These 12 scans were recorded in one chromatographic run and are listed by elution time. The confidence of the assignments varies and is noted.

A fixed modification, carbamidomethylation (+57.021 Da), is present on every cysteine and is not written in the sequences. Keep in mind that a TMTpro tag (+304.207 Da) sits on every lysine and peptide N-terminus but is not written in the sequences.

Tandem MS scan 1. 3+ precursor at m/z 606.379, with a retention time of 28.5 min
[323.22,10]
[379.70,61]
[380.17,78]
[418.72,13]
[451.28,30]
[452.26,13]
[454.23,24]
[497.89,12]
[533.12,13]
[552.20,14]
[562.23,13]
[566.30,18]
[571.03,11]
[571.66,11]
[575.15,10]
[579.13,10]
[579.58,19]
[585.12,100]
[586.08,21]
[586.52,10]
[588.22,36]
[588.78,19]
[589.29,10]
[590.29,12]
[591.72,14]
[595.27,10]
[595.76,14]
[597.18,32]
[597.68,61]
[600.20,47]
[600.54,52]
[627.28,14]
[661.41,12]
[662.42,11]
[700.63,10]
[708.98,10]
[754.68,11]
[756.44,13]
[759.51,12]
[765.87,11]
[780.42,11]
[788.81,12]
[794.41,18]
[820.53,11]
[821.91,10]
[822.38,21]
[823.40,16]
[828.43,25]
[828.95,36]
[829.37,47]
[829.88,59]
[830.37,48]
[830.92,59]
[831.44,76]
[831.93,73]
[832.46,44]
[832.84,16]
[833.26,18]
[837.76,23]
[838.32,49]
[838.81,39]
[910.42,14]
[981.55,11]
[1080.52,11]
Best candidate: KVASHTPSLLR, 90%
Species: Homo sapiens
Peak assignments: 910.42 is y_8; 981.55 is y_9 +A; 1080.52 is y_10 +V; 497.89 is b_4++; 566.30 is b_5++ +H; 708.98 is b_8++ +TPS; 765.87 is b_9++ +L; 822.38 is b_10++ +L; 600.54 is prec-H2O+++

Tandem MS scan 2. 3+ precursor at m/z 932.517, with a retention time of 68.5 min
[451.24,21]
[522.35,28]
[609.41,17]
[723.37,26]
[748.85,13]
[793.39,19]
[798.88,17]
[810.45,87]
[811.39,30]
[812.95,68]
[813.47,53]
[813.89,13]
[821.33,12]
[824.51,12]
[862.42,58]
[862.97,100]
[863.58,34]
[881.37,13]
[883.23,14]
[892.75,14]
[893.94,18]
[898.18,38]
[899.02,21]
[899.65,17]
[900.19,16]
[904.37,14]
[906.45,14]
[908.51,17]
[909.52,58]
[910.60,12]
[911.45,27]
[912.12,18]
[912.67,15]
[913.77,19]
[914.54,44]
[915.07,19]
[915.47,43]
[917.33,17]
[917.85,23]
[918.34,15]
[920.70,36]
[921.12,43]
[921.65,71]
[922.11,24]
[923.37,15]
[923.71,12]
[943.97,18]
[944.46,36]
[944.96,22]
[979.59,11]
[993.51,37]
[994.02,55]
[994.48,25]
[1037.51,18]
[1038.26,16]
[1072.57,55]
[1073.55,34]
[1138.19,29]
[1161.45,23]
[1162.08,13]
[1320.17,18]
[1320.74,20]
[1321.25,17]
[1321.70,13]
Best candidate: KSPQTCWQVYVSNSAK, 99%
Species: Homo sapiens
Peak assignments: 451.24 is y_1 +K; 522.35 is y_2 +A; 609.41 is y_3 +S; 723.37 is y_4 +N; 810.45 is y_5 +S; 909.52 is y_6 +V; 1072.57 is y_7 +Y; 824.51 is b_2 +KS; 921.65 is b_3 +P; 748.85 is b_7++; 812.95 is b_8++ +Q; 862.97 is b_9++ +V; 944.46 is b_10++ +Y; 994.02 is b_11++ +V; 1037.51 is b_12++ +S; 793.39 is y_5-NH3; 811.39 is y_5 13C; 910.60 is y_6 13C; 1073.55 is y_7 13C

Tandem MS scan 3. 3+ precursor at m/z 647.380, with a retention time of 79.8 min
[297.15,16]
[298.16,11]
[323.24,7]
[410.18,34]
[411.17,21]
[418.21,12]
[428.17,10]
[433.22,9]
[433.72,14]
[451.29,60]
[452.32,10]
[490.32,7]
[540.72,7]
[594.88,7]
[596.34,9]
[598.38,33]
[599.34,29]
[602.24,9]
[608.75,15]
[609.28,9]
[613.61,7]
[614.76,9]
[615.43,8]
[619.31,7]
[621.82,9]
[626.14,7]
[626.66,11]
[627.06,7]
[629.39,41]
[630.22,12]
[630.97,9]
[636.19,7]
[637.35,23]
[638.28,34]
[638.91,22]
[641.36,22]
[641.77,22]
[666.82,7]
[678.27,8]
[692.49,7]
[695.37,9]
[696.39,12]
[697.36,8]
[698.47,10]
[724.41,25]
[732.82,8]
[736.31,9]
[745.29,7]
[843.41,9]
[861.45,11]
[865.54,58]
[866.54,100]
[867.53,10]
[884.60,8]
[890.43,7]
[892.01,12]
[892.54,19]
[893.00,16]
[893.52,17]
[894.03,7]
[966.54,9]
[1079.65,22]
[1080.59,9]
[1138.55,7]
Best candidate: QIYLSGLHSWK, 99%
Species: Homo sapiens
Peak assignments: 451.29 is y_1 +K; 637.35 is y_2 +W; 724.41 is y_3 +S; 861.45 is y_4 +H; 433.22 is b_1 +Q; 966.54 is b_6; 1079.65 is b_7 +L; 608.75 is b_8++ +H; 619.31 is y_2-H2O; 892.54 is b_5-NH3; 641.36 is prec-H2O+++; 452.32 is y_1 13C; 1080.59 is b_7 13C

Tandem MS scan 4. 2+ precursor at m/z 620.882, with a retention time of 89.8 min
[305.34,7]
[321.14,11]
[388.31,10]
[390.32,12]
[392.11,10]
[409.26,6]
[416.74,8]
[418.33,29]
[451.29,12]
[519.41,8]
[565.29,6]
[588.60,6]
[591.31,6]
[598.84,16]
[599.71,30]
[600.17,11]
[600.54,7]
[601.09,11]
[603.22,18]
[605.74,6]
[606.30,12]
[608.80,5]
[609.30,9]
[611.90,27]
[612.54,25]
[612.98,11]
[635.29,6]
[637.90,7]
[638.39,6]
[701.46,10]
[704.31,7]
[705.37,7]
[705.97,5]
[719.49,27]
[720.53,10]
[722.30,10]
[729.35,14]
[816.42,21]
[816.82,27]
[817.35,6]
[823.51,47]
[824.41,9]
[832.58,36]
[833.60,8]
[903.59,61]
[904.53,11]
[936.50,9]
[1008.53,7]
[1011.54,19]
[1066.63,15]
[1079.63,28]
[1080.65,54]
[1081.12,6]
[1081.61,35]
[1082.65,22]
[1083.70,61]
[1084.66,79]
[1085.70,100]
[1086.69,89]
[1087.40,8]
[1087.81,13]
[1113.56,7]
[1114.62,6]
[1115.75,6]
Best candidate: ITSLLAYR, 99%
Species: Homo sapiens
Peak assignments: 409.26 is y_3 +AYR; 635.29 is y_5 +LL; 722.30 is y_6 +S; 823.51 is y_7 +T; 418.33 is b_1 +I; 519.41 is b_2 +T; 606.30 is b_3 +S; 719.49 is b_4 +L; 832.58 is b_5 +L; 903.59 is b_6 +A; 1066.63 is b_7 +Y; 321.14 is y_2-NH3; 705.37 is y_6-NH3; 701.46 is b_4-H2O; 390.32 is a_1; 611.90 is prec-H2O++; 720.53 is b_4 13C; 824.41 is y_7 13C; 833.60 is b_5 13C; 904.53 is b_6 13C

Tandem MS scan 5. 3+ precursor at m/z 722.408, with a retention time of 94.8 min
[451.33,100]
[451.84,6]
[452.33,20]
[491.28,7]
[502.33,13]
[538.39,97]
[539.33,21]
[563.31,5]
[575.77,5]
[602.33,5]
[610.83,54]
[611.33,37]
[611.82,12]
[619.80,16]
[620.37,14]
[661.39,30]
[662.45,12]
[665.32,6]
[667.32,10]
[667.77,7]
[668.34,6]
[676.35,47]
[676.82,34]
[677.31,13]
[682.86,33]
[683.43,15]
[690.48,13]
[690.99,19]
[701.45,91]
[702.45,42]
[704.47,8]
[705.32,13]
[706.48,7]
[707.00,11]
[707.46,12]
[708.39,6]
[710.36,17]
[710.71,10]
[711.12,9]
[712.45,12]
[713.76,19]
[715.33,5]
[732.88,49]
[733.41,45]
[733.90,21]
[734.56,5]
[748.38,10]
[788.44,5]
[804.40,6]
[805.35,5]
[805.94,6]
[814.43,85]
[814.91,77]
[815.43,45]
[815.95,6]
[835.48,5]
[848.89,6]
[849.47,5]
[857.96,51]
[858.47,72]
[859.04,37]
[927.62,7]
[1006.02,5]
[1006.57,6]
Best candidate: WAVSSGSSTALLYSK, 99%
Species: Homo sapiens
Peak assignments: 451.33 is y_1 +K; 538.39 is y_2 +S; 701.45 is y_3 +Y; 927.62 is y_5 +LL; 491.28 is b_1 +W; 661.39 is b_3 +AV; 748.38 is b_4 +S; 835.48 is b_5 +S; 619.80 is b_10++; 676.35 is b_11++ +L; 732.88 is b_12++ +L; 814.91 is b_13++ +Y; 857.96 is b_14++ +S; 683.43 is y_3-H2O; 610.83 is b_10-H2O++; 539.33 is y_2 13C; 662.45 is b_3 13C; 702.45 is y_3 13C

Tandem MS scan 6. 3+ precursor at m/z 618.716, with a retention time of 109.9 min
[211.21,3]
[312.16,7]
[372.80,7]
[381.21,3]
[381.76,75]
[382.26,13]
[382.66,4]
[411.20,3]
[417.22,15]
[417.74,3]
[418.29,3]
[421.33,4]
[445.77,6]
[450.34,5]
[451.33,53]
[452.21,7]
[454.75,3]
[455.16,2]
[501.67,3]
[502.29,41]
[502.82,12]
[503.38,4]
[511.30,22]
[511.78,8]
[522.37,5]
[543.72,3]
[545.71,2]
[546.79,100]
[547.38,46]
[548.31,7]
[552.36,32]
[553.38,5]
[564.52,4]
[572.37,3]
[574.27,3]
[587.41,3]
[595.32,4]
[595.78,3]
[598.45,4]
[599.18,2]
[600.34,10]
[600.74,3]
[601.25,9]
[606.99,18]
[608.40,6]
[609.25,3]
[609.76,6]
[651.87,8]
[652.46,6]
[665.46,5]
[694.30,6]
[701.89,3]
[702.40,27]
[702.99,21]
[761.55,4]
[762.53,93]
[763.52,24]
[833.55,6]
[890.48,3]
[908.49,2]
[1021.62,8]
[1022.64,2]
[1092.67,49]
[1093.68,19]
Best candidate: LAANFSLAPITK, 98%
Species: Homo sapiens
Peak assignments: 451.33 is y_1 +K; 552.36 is y_2 +T; 665.46 is y_3 +I; 762.53 is y_4 +P; 381.76 is y_4++; 833.55 is y_5 +A; 417.22 is y_5++; 908.49 is b_6; 454.75 is b_6++; 1021.62 is b_7 +L; 511.30 is b_7++; 1092.67 is b_8 +A; 546.79 is b_8++; 595.32 is b_9++ +P; 651.87 is b_10++ +I; 702.40 is b_11++ +T; 890.48 is b_6-H2O; 445.77 is b_6-H2O++; 502.29 is b_7-H2O++; 452.21 is y_1 13C; 553.38 is y_2 13C; 763.52 is y_4 13C; 1022.64 is b_7 13C; 1093.68 is b_8 13C

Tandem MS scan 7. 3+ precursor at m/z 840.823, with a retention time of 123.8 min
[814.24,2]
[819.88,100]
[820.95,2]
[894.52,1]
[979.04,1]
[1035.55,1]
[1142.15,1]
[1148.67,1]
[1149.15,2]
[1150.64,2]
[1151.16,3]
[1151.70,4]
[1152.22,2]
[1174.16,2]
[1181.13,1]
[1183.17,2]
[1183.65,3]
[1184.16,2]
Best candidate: M[Oxidation]LSELPALGISGIRPTYILR, 60%
Peak assignments: 1174.16 is b_19++

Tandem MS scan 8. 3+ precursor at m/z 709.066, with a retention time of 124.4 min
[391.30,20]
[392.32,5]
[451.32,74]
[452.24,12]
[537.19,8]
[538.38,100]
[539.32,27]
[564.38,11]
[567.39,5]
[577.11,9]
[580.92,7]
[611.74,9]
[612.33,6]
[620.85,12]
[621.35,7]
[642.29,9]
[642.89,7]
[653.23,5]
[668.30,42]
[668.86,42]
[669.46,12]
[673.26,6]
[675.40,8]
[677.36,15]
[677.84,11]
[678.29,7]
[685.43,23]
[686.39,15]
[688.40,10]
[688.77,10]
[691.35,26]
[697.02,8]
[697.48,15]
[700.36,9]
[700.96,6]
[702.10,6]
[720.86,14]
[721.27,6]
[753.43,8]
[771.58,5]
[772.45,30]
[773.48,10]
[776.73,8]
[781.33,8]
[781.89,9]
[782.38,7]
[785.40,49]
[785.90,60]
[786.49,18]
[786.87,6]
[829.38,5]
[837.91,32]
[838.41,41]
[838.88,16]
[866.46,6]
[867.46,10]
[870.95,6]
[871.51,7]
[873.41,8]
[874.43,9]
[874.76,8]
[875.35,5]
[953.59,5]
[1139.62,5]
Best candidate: YVWLSGETLSFSK, 99%
Species: Homo sapiens
Peak assignments: 451.32 is y_1 +K; 538.38 is y_2 +S; 685.43 is y_3 +F; 772.45 is y_4 +S; 567.39 is b_2 +YV; 753.43 is b_3 +W; 866.46 is b_4 +L; 953.59 is b_5 +S; 1139.62 is b_7 +GE; 620.85 is b_8++ +T; 677.36 is b_9++ +L; 720.86 is b_10++ +S; 838.41 is b_12++ +FS; 867.46 is y_5-H2O; 785.40 is b_11-H2O++; 668.30 is b_9-H2O++ or y_3-NH3; 452.24 is y_1 13C; 773.48 is y_4 13C

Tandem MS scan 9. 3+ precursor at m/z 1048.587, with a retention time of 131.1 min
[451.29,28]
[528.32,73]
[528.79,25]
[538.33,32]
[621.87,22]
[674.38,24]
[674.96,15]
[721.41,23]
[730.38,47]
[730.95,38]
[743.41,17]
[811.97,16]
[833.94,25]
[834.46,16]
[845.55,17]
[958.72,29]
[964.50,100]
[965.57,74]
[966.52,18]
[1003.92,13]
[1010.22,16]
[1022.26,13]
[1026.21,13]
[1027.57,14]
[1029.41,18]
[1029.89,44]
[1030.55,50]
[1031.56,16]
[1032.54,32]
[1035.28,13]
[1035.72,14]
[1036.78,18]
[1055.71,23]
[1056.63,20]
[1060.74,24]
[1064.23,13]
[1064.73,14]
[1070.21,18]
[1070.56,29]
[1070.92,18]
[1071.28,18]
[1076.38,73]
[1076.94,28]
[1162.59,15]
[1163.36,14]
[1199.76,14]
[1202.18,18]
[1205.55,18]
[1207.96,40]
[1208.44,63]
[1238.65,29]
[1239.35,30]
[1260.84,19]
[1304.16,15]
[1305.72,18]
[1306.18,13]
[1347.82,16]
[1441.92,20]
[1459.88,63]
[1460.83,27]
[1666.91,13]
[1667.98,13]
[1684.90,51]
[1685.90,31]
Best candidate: LLSQVSGASLSSSYPYGSPPPLISK, 90%
Species: Homo sapiens
Peak assignments: 451.29 is y_1 +K; 538.33 is y_2 +S; 958.72 is y_6; 1055.71 is y_7 +P; 528.32 is y_7++; 1199.76 is y_9 +GS; 1459.88 is y_11 +PY; 730.38 is y_11++; 811.97 is y_12++ +Y; 845.55 is b_5; 1060.74 is b_8 +SGA; 1260.84 is b_10 +SL; 1347.82 is b_11 +S; 1684.90 is b_14 +SSY; 1304.16 is b_23++; 1441.92 is y_11-H2O; 1666.91 is b_14-H2O; 833.94 is b_14-H2O++; 1460.83 is y_11 13C; 1667.98 is b_14-H2O 13C; 1685.90 is b_14 13C

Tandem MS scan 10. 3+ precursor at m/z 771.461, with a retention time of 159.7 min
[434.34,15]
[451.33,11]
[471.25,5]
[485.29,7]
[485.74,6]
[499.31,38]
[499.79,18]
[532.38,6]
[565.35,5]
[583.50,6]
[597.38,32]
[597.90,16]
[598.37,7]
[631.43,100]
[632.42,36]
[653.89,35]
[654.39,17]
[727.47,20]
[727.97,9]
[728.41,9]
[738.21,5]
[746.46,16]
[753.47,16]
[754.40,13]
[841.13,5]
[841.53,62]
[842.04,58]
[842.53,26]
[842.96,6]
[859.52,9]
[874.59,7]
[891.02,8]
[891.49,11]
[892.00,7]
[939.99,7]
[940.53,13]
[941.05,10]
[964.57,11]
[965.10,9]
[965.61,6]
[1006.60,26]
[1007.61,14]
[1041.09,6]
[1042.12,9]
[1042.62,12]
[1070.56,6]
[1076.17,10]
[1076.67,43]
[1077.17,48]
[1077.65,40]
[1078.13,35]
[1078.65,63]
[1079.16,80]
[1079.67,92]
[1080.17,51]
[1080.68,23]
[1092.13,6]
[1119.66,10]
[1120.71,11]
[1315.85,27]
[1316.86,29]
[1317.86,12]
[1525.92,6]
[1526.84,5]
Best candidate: EMKPVIFLDVFLPR, 99%
Species: Homo sapiens
Peak assignments: 532.38 is y_4; 631.43 is y_5 +V; 746.46 is y_6 +D; 859.52 is y_7 +L; 1006.60 is y_8 +F; 1119.66 is y_9 +I; 1315.85 is y_11 +PV; 874.59 is y_12++ +K; 583.50 is y_12+++; 940.53 is y_13++ +M; 434.34 is b_1 +E; 565.35 is b_2 +M; 499.31 is b_3++ +K; 597.38 is b_5++ +PV; 653.89 is b_6++ +I; 727.47 is b_7++ +F; 841.53 is b_9++ +LD; 891.49 is b_10++ +V; 964.57 is b_11++ +F; 1076.67 is b_4-H2O; 632.42 is y_5 13C; 1007.61 is y_8 13C

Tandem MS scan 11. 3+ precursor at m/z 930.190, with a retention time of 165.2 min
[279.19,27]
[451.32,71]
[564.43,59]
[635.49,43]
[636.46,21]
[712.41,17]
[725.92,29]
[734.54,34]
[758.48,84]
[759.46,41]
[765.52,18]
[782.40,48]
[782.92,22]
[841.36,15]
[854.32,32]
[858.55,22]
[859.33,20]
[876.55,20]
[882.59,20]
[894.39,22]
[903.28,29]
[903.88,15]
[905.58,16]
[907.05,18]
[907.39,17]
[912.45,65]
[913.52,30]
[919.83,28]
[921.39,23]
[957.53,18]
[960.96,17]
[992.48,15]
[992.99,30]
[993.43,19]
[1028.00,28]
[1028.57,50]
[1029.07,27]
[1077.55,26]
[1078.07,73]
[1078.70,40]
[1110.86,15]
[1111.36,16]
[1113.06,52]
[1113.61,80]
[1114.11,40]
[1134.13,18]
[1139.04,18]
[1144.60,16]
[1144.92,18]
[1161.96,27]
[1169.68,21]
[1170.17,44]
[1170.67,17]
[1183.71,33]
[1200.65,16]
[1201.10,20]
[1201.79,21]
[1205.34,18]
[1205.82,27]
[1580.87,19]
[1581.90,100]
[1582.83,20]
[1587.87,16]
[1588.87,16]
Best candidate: LSFIGTPYWM[Oxidation]APEVAAVALK, 90%
Species: Homo sapiens
Peak assignments: 451.32 is y_1 +K; 564.43 is y_2 +L; 635.49 is y_3 +A; 734.54 is y_4 +V; 876.55 is y_6 +AA; 1201.79 is y_9 +PEV; 765.52 is b_4; 1183.71 is b_8; 1587.87 is b_11 +WM[Oxidation]A; 907.39 is b_13++ +PE; 992.99 is b_15++ +VA; 1028.00 is b_16++ +A; 1077.55 is b_17++ +V; 1113.06 is b_18++ +A; 1169.68 is b_19++ +L; 858.55 is y_6-H2O; 905.58 is b_6-H2O; 636.46 is y_3 13C; 1588.87 is b_11 13C

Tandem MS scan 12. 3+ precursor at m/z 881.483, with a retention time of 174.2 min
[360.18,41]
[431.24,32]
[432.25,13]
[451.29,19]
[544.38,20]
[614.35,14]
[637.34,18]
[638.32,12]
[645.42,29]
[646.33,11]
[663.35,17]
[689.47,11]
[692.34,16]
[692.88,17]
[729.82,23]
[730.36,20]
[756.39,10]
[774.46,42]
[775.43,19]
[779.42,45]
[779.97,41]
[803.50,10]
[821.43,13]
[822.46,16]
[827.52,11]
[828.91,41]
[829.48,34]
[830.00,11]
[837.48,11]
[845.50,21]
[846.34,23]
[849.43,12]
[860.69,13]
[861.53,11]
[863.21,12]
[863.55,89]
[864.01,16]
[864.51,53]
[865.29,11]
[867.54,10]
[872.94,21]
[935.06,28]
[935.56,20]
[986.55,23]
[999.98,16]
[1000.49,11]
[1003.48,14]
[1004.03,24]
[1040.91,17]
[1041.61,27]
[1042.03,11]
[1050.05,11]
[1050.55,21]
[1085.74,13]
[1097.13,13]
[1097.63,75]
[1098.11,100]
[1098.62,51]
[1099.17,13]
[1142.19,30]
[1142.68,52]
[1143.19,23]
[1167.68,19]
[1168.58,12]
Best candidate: LAVDTDTFSFGVVVLETLAGQR, 90%
Species: Homo sapiens
Peak assignments: 360.18 is y_3 +GQR; 431.24 is y_4 +A; 544.38 is y_5 +L; 645.42 is y_6 +T; 774.46 is y_7 +E; 986.55 is y_9 +VL; 1085.74 is y_10 +V; 1167.68 is b_8; 779.42 is b_12++; 828.91 is b_13++ +V; 935.06 is b_15++ +VL; 1050.55 is b_17++ +ET; 1142.19 is b_19++ +LA; 756.39 is y_7-H2O; 1097.63 is b_18-H2O++; 432.25 is y_4 13C; 646.33 is y_6 13C; 775.43 is y_7 13C; 1168.58 is b_8 13C

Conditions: The sample was prepared from Homo sapiens. Ramos cells treated with competitors (50 µM, 3 h) then alkyne probes (10 µM, 1 h); lysate click-conjugated to biotin-azide, streptavidin-enriched, on-bead trypsin digest, TMT labelled, fractionated; C18 nanoLC, Orbitrap MS3-based TMT quantification. The proteins underwent trypsin digestion. These are CID spectra. Expect fragment mass errors of up to 0.5 m/z.